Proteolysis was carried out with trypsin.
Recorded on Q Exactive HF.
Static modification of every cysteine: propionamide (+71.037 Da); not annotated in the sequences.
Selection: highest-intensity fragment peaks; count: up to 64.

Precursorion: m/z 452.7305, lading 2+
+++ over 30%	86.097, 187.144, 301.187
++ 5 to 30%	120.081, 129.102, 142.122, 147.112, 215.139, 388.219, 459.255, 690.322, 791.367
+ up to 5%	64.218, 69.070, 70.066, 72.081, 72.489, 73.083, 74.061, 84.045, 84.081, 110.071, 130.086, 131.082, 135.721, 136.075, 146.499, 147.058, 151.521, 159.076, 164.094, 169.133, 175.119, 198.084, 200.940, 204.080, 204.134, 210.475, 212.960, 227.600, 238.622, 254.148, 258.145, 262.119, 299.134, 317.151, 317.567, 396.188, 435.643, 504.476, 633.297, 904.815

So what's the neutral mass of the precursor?
The calculation (m/z − 1.00728) × 2 returns 903.446 Da.

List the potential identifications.
ITGCASPGK, almost certain

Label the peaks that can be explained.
{"147.112": "y(1)+", "204.134": "y(2)+", "301.187": "y(3)+", "388.219": "y(4)+", "459.255": "y(5)+", "633.297": "y(6)+", "317.151": "y(6)++", "690.322": "y(7)+", "791.367": "y(8)+", "396.188": "y(8)++", "215.139": "b(2)+", "129.102": "y(1)-H2O+", "130.086": "y(1)-NH3+", "254.148": "b(3)-H2O+", "187.144": "a(2)+", "131.082": "int TG-CO", "159.076": "int TG", "70.066": "immonium P", "74.061": "immonium T", "84.081": "immonium K-NH3", "86.097": "immonium L/I"}

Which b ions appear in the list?
b2.

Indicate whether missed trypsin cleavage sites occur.
It has none.

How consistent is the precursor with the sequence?
The theoretical m/z is 452.7315, which gives an error of -2.2 ppm.

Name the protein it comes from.
T-complex protein 1 subunit delta (CCT4, Q2T9X2), residues 379 to 387.